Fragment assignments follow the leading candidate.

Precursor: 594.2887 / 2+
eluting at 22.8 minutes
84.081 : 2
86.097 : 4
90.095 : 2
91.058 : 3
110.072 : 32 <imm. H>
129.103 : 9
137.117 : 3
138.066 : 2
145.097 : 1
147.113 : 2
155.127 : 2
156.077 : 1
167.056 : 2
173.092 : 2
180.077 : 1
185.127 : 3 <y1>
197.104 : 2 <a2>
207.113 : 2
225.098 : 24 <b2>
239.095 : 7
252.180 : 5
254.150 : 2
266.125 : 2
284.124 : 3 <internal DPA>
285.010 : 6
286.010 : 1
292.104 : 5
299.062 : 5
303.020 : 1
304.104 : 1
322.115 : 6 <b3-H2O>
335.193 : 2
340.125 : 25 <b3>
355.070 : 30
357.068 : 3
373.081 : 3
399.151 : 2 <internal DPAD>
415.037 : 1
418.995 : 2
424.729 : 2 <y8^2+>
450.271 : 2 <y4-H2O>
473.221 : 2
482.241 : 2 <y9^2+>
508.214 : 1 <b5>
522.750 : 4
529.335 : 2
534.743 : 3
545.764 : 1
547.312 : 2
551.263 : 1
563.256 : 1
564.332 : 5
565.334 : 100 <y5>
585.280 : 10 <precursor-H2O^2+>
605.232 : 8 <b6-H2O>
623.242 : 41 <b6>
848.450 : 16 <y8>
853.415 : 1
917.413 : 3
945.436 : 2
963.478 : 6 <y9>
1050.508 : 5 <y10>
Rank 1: HSDPADPPSVR[Label:13C(6)15N(4)]
Probability: 99%
Runners-up: n/a
PTMs: a heavy SILAC label on R11
Molecular formula: C43[13C]6H76N12[15N]4O18
Calculated monoisotopic mass: 1186.5606 Da
Mass error: +1.9 ppm
Matched intensity: 67%
Bonds covered: 6 of 10
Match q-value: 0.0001
Protein match: Lysosomal Pro-X carboxypeptidase (38C.55, Q9VIM0)
Taxon: Drosophila melanogaster
Observed mass: 1186.563 Da

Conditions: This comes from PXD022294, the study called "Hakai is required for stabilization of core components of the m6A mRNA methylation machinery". The origin of the sample is Drosophila melanogaster. Recorded for this sample: strain: S2R+; material: cells; silac mix: Hakai knockdown (heavy) vs lacZ control knockdown (light), forward. The enzyme used for digestion was trypsin. MS2 spectra: HCD, acquired on Q Exactive Plus.